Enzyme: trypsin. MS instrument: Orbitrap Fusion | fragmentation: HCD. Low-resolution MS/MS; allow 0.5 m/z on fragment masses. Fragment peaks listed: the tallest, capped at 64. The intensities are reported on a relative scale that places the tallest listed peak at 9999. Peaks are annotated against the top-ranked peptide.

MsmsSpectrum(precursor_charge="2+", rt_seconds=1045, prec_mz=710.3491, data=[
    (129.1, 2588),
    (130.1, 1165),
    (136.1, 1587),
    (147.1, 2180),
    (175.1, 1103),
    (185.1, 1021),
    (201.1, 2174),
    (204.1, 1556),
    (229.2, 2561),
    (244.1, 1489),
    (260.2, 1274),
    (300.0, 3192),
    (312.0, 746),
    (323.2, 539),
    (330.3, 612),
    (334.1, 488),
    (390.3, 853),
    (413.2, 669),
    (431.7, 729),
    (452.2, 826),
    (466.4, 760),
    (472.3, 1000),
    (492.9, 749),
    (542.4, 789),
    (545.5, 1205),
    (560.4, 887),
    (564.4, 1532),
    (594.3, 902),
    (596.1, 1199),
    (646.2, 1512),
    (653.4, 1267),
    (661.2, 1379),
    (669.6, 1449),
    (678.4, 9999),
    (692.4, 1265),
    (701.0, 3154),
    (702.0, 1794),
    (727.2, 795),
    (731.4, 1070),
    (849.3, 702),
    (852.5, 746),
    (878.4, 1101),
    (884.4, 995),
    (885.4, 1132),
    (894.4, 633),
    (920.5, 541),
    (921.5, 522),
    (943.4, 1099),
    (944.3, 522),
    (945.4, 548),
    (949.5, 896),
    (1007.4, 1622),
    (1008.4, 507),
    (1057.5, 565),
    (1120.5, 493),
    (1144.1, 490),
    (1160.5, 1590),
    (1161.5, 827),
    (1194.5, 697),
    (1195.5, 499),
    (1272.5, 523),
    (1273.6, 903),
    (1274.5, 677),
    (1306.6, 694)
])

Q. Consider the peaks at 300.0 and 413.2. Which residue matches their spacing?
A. They sit 113.2 apart, and that matches leucine or isoleucine (L/I) (residue mass 113.1).

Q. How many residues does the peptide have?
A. 13 amino acid residues.

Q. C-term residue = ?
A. Lysine, K.

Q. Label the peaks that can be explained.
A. 300.0 (b3), 701.0 (precursor-H2O++), 129.1 (y1-H2O), 229.2 (b2), 147.1 (y1), 201.1 (a2), 1007.4 (y9), 204.1 (y2), 878.4 (y8), 731.4 (y7), 1273.6 (b12), 390.3 (y4), 542.4 (b5), 1274.5 (b12 isotope), 413.2 (b4), 1008.4 (y9 isotope), 1120.5 (y10)

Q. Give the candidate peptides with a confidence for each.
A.
- DLALEM(+15.99)ANRGEGK 99%

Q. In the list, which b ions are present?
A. b2, b3, b4, b5 and b12.

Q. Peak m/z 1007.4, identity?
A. The peak at m/z 1007.4 comes from y9, that is, the last 9 residues (EMANRGEGK), charge 1+.

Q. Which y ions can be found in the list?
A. y1, y2, y4, y7, y8, y9 and y10.